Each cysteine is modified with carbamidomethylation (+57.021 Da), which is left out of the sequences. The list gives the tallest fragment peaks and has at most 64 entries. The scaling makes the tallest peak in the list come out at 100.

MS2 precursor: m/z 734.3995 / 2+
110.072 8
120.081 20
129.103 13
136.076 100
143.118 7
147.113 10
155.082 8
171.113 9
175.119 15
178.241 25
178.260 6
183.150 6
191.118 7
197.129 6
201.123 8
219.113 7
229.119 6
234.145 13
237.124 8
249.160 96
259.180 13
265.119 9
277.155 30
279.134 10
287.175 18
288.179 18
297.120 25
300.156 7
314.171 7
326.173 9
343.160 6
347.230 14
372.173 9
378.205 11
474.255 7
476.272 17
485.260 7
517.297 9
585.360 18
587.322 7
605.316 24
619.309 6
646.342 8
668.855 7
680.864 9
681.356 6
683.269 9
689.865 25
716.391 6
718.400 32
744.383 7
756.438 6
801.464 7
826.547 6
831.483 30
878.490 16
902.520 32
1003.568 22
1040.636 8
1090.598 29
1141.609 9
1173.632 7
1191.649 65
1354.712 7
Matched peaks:
129.103 → y1-18
136.076 → immonium Y
147.113 → y1
201.123 → int LS
234.145 → y2
237.124 → int YT-28
249.160 → a2
265.119 → int YT
277.155 → b2
347.230 → y3
378.205 → b3
476.272 → y4
485.260 → int LLEE
587.322 → y11-18^2
605.316 → y5
619.309 → b6-18
668.855 → y12-18^2
718.400 → y6
831.483 → y7
902.520 → y8
1003.568 → y9
1090.598 → y10
1173.632 → y11-18
1191.649 → y11
1354.712 → y12
Match: LYTSTALLEELSK
Confidence: 0.99
Could also be: none close
Mods: none | Calculated mass: 1466.7868 Da | Precursor error: -1.6 ppm | Backbone bonds with an ion: 12 of 12 | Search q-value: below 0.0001 | Precursor neutral mass: 1466.784 Da

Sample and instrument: Origin (species): Moorella thermoacetica ATCC 39073. Experimental condition: strain: ATCC 39073. Protease for the digest: trypsin. Mass spectrometer: Orbitrap Fusion Lumos. Fragmentation method: HCD.